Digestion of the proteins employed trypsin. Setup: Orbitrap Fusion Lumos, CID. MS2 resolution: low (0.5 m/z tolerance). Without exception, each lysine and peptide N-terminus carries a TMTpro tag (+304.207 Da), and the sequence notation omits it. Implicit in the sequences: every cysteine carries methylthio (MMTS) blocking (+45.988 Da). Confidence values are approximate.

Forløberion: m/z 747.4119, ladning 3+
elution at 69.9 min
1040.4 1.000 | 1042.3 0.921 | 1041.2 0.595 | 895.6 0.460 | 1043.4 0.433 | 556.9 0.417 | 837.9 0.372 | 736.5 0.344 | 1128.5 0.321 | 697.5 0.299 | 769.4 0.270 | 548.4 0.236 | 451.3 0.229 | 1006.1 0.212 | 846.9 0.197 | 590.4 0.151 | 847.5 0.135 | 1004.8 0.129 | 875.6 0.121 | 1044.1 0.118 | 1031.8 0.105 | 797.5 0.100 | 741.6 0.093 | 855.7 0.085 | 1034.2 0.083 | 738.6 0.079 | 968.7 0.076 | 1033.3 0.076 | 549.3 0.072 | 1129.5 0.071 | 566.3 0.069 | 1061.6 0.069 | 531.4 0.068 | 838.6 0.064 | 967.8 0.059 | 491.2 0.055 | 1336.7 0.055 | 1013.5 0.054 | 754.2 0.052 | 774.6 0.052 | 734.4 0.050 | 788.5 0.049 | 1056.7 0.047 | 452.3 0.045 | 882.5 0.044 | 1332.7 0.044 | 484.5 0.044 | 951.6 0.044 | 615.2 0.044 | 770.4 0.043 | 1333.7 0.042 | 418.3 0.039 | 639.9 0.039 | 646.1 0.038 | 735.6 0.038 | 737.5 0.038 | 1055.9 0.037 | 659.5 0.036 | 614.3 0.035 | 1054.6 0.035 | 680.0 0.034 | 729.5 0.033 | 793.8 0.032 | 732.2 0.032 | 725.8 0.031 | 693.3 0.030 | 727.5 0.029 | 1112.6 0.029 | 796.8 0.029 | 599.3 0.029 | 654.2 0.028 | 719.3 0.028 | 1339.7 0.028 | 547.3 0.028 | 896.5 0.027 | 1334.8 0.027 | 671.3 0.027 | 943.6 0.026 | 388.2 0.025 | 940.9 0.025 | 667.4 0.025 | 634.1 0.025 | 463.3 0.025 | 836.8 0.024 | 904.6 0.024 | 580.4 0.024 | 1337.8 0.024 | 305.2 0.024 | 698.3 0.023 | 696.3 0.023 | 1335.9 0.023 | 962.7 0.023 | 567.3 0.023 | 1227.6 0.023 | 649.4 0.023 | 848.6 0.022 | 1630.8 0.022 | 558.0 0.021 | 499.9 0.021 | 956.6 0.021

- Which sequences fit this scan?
  - WYDLMDNKDK, probability 99%

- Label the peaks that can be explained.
  y1 451.3, y2 566.3, y4 1112.6, y4 2+ 556.9, y5 1227.6, y6 2+ 680.0, y7 2+ 736.5, y9 2+ 875.6, b1 491.2, b2 654.2, b3 769.4, b4 882.5, b5 1013.5, b6 1128.5, b8 2+ 837.9, b9 2+ 895.6, y2-H2O 548.4, a1 463.3, y1 isotope 452.3, y2 isotope 567.3, b3 isotope 770.4, b6 isotope 1129.5